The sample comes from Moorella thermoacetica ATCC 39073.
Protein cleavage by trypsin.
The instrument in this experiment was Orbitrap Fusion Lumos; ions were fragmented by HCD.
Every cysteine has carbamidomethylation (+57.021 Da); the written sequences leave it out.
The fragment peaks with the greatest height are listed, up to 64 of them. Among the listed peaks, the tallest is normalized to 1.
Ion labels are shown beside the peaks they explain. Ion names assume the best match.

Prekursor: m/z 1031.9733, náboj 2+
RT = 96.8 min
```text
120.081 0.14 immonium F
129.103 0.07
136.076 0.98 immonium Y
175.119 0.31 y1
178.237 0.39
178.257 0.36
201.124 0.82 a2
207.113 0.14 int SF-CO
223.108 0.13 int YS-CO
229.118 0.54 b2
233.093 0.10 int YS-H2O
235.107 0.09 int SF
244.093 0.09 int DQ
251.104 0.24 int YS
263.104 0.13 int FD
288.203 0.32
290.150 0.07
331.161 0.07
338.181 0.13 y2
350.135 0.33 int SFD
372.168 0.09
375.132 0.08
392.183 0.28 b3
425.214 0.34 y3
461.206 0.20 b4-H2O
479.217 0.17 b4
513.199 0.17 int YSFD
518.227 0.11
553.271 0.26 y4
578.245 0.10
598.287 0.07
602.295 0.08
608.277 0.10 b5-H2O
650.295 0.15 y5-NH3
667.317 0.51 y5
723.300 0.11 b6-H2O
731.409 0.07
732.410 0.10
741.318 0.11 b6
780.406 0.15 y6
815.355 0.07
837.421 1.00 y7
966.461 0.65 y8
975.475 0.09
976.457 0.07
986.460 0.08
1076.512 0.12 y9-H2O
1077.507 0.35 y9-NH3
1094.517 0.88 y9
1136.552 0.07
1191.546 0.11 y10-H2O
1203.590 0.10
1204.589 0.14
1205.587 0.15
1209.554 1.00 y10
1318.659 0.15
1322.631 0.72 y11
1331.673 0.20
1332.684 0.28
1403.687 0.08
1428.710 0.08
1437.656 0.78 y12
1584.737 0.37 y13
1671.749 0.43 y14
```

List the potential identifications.
DLYSFDLDQEGLNQSYR (prob. 0.99)

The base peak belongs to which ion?
m/z 837.421 corresponds to y7, i.e. the last 7 residues (GLNQSYR), charge 1+.

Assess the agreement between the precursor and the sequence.
Calculated m/z: 1031.9713; error: +2.0 ppm.

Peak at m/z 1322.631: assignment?
Ion: y11. m/z: 1322.631. Corresponds to the last 11 residues (LDQEGLNQSYR), charge 1+.

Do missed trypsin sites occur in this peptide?
Zero.